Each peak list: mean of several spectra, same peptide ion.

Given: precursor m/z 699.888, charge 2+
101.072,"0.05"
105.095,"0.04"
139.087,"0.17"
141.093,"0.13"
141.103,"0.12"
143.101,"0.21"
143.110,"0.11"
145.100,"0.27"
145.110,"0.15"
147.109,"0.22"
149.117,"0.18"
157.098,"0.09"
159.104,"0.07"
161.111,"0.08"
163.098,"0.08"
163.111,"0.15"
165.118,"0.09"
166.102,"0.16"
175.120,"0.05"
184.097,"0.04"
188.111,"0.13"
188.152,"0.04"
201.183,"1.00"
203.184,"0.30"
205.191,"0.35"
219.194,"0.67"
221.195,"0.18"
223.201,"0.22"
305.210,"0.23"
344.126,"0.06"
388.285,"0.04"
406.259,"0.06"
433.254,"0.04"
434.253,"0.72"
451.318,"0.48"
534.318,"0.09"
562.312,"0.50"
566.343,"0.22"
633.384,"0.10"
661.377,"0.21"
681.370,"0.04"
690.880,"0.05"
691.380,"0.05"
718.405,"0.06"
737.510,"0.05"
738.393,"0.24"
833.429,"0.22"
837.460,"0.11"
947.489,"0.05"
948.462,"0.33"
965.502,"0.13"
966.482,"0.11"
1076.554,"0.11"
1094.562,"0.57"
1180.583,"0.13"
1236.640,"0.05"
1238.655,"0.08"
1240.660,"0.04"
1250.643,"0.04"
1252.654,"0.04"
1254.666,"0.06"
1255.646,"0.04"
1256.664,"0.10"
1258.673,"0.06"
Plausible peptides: {"[iTRAQ8plex]-EQVGDDK[iTRAQ8plex]": 0.99}
Bonds covered: 6 of 6 | Source protein: GMP synthase [glutamine-hydrolyzing] (guaA, P04079) | Protein positions: 223-229 | Order taken from the database: none
Peak labels: {"451.32": "y1", "566.34": "y2", "681.37": "y3", "738.39": "y4", "837.46": "y5", "434.25": "b1", "562.31": "b2", "661.38": "b3", "718.41": "b4", "833.43": "b5", "948.46": "b6", "406.26": "a1", "534.32": "a2", "633.38": "a3", "690.88": "prec-H2O^2", "691.38": "prec-NH3^2", "101.07": "imm Q", "305.21": "intact tag"}

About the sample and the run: The origin of the sample is Escherichia coli. The technique used to fragment the peptides was HCD.